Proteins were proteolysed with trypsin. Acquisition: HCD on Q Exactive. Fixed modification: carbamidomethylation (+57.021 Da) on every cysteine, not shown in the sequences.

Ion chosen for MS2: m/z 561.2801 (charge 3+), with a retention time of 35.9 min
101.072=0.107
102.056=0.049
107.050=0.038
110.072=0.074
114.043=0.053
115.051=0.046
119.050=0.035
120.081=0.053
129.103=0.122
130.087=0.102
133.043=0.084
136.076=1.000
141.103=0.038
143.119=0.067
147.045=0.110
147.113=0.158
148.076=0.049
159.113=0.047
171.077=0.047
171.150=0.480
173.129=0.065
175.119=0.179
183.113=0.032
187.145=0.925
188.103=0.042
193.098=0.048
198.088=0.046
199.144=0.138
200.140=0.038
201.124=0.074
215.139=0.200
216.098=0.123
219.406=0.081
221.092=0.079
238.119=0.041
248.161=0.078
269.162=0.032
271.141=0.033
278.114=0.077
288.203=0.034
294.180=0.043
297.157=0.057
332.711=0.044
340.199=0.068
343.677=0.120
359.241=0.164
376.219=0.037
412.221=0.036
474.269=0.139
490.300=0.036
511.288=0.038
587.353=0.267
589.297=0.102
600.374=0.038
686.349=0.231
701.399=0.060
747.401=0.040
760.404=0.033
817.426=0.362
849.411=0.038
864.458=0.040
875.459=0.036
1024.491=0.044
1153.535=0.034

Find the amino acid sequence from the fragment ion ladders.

Neutral mass 1680.818 Da (precursor m/z 561.2801, 3+).

Reading from the C-terminal end, the y series starts at water plus a proton (19.018):
y1 147.113: +128.095 = K
y2 248.161: +101.048 = T
y(n) 490.300: +242.139 = a gap that could be E + L/I, or K + N
y(n) 587.353: +97.053 = P
y(n) 701.399: +114.046 = N
y(n) 864.458: +163.059 = Y
y(n) 1024.491: +160.033 = C(+57.02)
y(n) 1153.535: +129.044 = E
How far from the last y ion to MH+? 528.29 = a gap, left open

These singly charged ions give only part of the sequence: [gap 528.29]ECYNP[gap 242.139]TK.

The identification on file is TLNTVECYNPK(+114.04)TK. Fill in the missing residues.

TLNTV accounts for the 528.29 gap (calc. 528.291).
K(+114.04) accounts for the 242.139 gap (calc. 242.138).
The peptide's calculated mass is 1680.814 Da.

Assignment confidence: 0.99
Assigned peaks: 102.06 = immonium E, 129.10 = y1-H2O, 130.09 = y1-NH3, 133.04 = immonium C(cam), 136.08 = immonium Y, 147.11 = y1, 173.13 = int TV-CO, 183.11 = int TV-H2O, 187.15 = a2, 188.10 = int NT-CO, 198.09 = int NT-H2O, 201.12 = int TV, 215.14 = b2, 216.10 = int NT, 248.16 = y2, 278.11 = int YN, 294.18 = y4 2+, 340.20 = int PK(+114.04), 412.22 = b4-H2O, 490.30 = y3, 511.29 = b5-H2O, 587.35 = y4, 701.40 = y5, 864.46 = y6, 1024.49 = y7, 1153.54 = y8